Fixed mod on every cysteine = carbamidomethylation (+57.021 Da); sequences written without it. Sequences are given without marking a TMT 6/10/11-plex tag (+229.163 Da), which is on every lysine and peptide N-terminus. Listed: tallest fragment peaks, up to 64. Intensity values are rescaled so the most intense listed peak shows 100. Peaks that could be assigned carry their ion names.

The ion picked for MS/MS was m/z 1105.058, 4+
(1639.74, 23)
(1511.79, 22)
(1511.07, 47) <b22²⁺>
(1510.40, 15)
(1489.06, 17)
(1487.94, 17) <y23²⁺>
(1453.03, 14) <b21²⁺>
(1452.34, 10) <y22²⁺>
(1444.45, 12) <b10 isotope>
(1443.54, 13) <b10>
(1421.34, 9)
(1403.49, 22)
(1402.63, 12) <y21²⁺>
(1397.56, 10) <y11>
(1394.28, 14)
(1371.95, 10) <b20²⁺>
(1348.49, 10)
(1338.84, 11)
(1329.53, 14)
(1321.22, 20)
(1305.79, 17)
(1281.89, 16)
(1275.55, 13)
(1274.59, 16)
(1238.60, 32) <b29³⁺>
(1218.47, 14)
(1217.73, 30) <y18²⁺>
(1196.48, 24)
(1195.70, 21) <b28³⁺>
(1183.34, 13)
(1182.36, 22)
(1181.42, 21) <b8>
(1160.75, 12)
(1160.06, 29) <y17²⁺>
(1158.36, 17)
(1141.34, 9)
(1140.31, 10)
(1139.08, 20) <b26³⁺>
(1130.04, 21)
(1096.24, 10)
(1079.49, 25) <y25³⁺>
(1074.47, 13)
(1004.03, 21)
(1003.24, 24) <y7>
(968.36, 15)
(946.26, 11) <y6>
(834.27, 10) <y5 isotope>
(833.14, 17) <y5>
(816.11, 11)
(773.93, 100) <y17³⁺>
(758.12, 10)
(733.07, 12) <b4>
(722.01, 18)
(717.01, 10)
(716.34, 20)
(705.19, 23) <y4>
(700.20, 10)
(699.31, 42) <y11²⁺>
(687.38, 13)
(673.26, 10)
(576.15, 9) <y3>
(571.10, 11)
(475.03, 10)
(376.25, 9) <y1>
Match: NIFESFVDYVAVEQLDGDNKYDAGEHGLQEAEK 0.99
Modifications: only the fixed ones
Chemical formula: C188[13C]12H301N44[15N]3O65
Monoisotopic mass: 4416.2006 Da
Intensity explained: 51%
Cleavages seen: 16 of 32
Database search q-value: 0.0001
Order taken from the database: N1-E4, S5-D8, Y9-V10, E13-L15, G17-K20, A23-H26, A31-E32

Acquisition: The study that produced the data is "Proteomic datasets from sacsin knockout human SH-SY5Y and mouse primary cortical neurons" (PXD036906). The sample was sourced from Mus musculus. Protein digestion was performed with trypsin. Ion dissociation was performed by CID. Fragment masses are of low resolution, good to about 0.5 m/z.